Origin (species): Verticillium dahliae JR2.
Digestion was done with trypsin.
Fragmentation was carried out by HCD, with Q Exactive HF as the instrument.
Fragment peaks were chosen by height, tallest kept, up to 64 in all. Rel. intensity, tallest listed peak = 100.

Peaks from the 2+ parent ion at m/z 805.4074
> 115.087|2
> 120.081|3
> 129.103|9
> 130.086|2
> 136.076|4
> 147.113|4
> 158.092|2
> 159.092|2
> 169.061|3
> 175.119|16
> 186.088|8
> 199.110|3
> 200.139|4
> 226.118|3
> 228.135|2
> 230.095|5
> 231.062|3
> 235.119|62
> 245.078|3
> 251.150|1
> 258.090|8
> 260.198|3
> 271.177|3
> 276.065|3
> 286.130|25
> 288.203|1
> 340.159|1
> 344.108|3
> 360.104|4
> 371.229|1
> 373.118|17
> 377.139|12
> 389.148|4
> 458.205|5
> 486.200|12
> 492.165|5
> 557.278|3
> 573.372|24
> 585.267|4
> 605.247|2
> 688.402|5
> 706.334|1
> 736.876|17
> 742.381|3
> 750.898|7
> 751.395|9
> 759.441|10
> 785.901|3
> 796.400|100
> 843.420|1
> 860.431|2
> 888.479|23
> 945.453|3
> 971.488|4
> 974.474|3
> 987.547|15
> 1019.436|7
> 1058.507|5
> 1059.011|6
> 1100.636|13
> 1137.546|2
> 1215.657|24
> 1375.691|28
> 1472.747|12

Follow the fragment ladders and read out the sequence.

At charge 2+, a precursor m/z of 805.4074 gives a neutral mass of 1608.800 Da.

Stepping through the y ions from the C-terminus, beginning from water plus a proton (19.018):
y1 175.119: +156.101 = R
y2 288.203: +113.084 = L/I
y(n) 573.372: +285.169 = a gap that this step does not resolve
y(n) 688.402: +115.030 = D
y(n) 759.441: +71.039 = A
y(n) 888.479: +129.038 = E
y(n) 987.547: +99.068 = V
y(n) 1100.636: +113.089 = L/I
y(n) 1215.657: +115.021 = D
y(n) 1375.691: +160.034 = C(+57.02)
y(n) 1472.747: +97.056 = P
Delta (MH+ - last y): 137.06 = H

Combined: HPC(+57.02)DLVEAD[gap 285.169]LR. These steps give only the mass of each gap. Any L could be I.

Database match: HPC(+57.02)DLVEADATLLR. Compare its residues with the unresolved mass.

ATL accounts for the 285.169 gap (calc. 285.169).
Peptide mass: 1608.793 Da (calculated).

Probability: 99%
Ions assigned:
  158.092 y1-NH3
  175.119 y1
  230.095 int(PC(+57.02)-CO)
  235.119 b2
  258.090 int(PC(+57.02))
  271.177 y2-NH3
  276.065 int(C(+57.02)D)
  288.203 y2
  373.118 int(PC(+57.02)D)
  377.139 b3-H2O
  389.148 int(C(+57.02)DL)
  486.200 int(PC(+57.02)DL)
  492.165 b4-H2O
  573.372 y5
  585.267 int(PC(+57.02)DLV)
  605.247 b5-H2O
  688.402 y6
  736.876 y13++
  759.441 y7
  796.400 p-H2O++
  888.479 y8
  987.547 y9
  1019.436 b9-H2O
  1100.636 y10
  1215.657 y11
  1375.691 y12
  1472.747 y13